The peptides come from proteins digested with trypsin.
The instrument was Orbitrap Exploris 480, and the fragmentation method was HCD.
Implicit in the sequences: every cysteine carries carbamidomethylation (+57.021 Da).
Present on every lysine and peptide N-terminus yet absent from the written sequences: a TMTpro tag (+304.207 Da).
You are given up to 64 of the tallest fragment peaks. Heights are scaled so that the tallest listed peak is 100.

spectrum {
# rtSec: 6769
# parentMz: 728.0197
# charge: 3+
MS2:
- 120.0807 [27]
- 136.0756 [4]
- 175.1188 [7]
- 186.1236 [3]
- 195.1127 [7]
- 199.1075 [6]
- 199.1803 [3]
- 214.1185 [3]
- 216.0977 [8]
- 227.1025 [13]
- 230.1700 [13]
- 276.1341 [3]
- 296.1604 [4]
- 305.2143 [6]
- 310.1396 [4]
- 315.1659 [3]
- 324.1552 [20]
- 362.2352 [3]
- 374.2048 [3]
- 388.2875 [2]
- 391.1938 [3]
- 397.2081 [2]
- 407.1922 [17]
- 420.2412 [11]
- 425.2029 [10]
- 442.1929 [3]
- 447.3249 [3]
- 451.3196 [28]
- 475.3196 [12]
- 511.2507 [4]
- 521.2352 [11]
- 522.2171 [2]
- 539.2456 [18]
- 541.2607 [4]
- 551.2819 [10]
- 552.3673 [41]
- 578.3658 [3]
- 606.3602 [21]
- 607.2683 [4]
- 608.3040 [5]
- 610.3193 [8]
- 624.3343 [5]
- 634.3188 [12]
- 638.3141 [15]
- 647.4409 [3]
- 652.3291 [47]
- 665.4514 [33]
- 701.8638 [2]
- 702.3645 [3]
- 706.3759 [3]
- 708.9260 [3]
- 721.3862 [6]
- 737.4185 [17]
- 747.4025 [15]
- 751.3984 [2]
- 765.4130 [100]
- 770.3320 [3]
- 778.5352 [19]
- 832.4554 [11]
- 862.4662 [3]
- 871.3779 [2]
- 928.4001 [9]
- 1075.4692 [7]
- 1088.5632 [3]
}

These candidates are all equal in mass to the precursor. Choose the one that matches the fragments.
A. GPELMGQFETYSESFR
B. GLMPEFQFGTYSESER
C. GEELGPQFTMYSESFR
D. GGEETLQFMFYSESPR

B fits best. Matching the b and y ions to the spectrum gives 3 for A, 11 for B, 2 for C and 2 for D.

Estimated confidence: 0.99
Peaks accounted for: imm. F = 120.0807; b3 = 606.3602; b2 = 475.3196; b5 = 832.4554; y8 = 928.4001; y9 = 1075.4692; y1 = 175.1188; tag ion = 305.2143; imm. Y = 136.0756; y5 = 607.2683; b1 = 362.2352; a3 = 578.3658; y3 = 391.1938; a2 = 447.3249; y6 = 770.3320; y7 = 871.3779